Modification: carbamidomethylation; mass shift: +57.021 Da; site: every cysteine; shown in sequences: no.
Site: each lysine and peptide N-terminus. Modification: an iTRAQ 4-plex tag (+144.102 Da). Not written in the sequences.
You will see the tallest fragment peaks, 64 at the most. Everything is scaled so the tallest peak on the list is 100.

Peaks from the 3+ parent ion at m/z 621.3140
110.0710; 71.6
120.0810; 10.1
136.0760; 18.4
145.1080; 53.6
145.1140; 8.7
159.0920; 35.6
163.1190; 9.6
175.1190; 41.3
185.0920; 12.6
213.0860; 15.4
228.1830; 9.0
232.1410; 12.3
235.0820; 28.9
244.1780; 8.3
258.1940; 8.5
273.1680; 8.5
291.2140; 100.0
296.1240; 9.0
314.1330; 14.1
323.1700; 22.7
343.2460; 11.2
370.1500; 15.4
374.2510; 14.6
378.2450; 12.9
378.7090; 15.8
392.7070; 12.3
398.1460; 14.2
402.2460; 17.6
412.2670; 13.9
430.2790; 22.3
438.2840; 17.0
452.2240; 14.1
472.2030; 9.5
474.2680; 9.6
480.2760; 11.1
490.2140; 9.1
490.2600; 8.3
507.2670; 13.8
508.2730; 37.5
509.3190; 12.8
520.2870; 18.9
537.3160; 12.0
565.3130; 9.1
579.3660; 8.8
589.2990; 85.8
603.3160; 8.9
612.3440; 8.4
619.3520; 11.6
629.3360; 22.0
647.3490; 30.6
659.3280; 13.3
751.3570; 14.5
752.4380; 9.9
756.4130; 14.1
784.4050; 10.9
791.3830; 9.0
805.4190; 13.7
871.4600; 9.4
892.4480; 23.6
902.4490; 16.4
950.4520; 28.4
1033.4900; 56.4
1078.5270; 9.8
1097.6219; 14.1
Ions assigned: [(291.2140, "y(1) +K"), (520.2870, "y(3) +ND"), (619.3520, "y(4) +V"), (805.4190, "y(6) +GE"), (892.4480, "y(7) +S"), (1078.5270, "y(8) +W"), (232.1410, "b(1) +S"), (402.2460, "b(3) +GL"), (647.3490, "b(6) +STG"), (784.4050, "b(7) +H"), (392.7070, "b(7)++"), (629.3360, "b(6)-H2O"), (374.2510, "a(3)"), (756.4130, "a(7)"), (110.0710, "imm. H"), (159.0920, "imm. W"), (145.1080, "intact tag")]
Ranking:
  SGLSTGHWSGEVNDK [very strong, 99%]
PTMs: only the fixed ones; Calculated mass: 1860.9210 Da; Precursor mass error: -0.4 ppm; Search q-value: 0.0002; Measured neutral mass: 1860.920 Da

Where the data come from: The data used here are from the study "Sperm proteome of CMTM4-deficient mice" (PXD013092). The sample analysed here came from Mus musculus. Recorded for this sample: material: sperm; itraq mix: Cmtm4 knockout and wild type. Protein cleavage by trypsin. Recorded on Q Exactive.